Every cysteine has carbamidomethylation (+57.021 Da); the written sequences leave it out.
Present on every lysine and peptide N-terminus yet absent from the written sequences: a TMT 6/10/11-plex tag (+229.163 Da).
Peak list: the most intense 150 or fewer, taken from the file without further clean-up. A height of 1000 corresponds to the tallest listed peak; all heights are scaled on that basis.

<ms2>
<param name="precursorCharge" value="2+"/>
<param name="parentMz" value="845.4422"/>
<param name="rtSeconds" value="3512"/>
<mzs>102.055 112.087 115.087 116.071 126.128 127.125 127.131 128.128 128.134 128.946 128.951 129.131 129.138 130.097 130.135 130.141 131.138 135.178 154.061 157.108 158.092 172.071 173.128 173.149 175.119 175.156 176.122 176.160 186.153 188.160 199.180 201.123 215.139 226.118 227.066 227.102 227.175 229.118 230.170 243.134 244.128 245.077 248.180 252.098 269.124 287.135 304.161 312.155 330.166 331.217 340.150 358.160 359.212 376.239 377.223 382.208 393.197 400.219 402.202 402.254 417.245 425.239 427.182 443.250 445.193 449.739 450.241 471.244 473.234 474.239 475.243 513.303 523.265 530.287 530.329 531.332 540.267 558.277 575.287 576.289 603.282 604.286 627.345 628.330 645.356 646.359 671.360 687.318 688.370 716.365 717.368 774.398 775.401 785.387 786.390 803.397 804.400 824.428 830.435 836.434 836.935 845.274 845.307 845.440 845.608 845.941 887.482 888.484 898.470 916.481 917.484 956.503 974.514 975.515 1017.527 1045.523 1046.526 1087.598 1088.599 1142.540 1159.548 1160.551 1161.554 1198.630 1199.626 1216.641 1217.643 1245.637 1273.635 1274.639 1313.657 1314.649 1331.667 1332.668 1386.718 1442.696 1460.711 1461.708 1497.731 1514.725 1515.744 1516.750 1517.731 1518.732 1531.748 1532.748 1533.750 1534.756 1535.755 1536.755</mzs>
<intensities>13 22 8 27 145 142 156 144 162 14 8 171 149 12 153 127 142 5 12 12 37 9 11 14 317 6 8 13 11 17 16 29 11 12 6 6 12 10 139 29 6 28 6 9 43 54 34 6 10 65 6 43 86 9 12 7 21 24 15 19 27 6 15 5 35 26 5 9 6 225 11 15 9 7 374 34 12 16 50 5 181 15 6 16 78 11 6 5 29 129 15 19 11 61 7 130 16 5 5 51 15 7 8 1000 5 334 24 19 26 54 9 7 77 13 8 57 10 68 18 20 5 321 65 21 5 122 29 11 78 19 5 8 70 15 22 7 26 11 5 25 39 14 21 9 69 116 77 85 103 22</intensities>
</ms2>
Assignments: y1 +R = 175.119 | y2 +E = 304.161 | y3 +I = 417.245 | y4 +L = 530.329 | y5 +D = 645.356 | y6 +E = 774.398 | y7 +L = 887.482 | y8 +S = 974.514 | y9 +I = 1087.598 | y10 +E = 1216.641 | y11 +D = 1331.667 | b1 +E = 359.212 | b2 +D = 474.239 | b3 +E = 603.282 | b4 +I = 716.365 | b5 +S = 803.397 | b6 +L = 916.481 | b7 +E = 1045.523 | b8 +D = 1160.551 | b9 +L = 1273.635 | b10 +I = 1386.718 | y1-H2O = 157.108 | y1-NH3 = 158.092 | y2-NH3 = 287.135 | y3-NH3 = 400.219 | y4-NH3 = 513.303 | y5-H2O = 627.345 | y5-NH3 = 628.330 | y8-H2O = 956.503 | y10-H2O = 1198.630 | y11-H2O = 1313.657 | y11-NH3 = 1314.649 | b5-H2O = 785.387 | b6-H2O = 898.470 | b8-H2O = 1142.540 | a1 = 331.217 | a3 = 575.287 | a4 = 688.370 | a5 = 775.401 | a6 = 888.484 | a7 = 1017.527 | a9 = 1245.637 | p-H2O++ = 836.434 | p++ = 845.440 | internal-IS-CO = 173.128 | internal-LI-CO = 199.180 | internal-IS = 201.123 | internal-EI-CO = 215.139 | internal-DE-H2O = 227.066 | internal-LI = 227.175 | internal-DL = 229.118 | internal-EI = 243.134 | internal-DE = 245.077 | internal-EIS-H2O = 312.155 | internal-EIS = 330.166 | internal-DEI-H2O = 340.150 | internal-DEI = 358.160 | internal-EISL = 443.250 | internal-DEIS = 445.193 | internal-LEDL = 471.244 | immonium E = 102.055 | immonium R-NH3 = 112.087 | tag ion = 230.170 | tag reporter = 126.128 | tag reporter = 127.125 | tag reporter = 127.131 | tag reporter = 128.128 | tag reporter = 128.134 | tag reporter = 129.131 | tag reporter = 129.138 | tag reporter = 130.135 | tag reporter = 130.141 | tag reporter = 131.138 | y1 iso1 = 176.122 | b2 iso1 = 475.243 | y4 iso1 = 531.332 | a3 iso1 = 576.289 | b3 iso1 = 604.286 | y5 iso1 = 646.359 | b4 iso1 = 717.368 | b5-H2O iso1 = 786.390 | b5 iso1 = 804.400 | p-H2O++ iso1 = 836.935 | p++ iso1 = 845.941 | b6 iso1 = 917.484 | y8 iso1 = 975.515 | b7 iso1 = 1046.526 | y9 iso1 = 1088.599 | b8 iso1 = 1161.554 | y10-H2O iso1 = 1199.626 | y10 iso1 = 1217.643 | b9 iso1 = 1274.639 | y11 iso1 = 1332.668
Interpretation: EDEISLEDLIER
How sure: 0.99
PTMs: only the fixed ones; Theoretical neutral mass: 1688.8672 Da; Mass error: +1.6 ppm; Bonds covered: 11 of 11; From protein: Zinc finger CCCH domain-containing protein 15 (Zc3h15, Q6U6G5); Neutral mass: 1688.870 Da; Stretches of unproven order: none

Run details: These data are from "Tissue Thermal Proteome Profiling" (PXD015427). Species of origin: Rattus norvegicus. Proteolysis: trypsin. These are HCD spectra acquired on Q Exactive.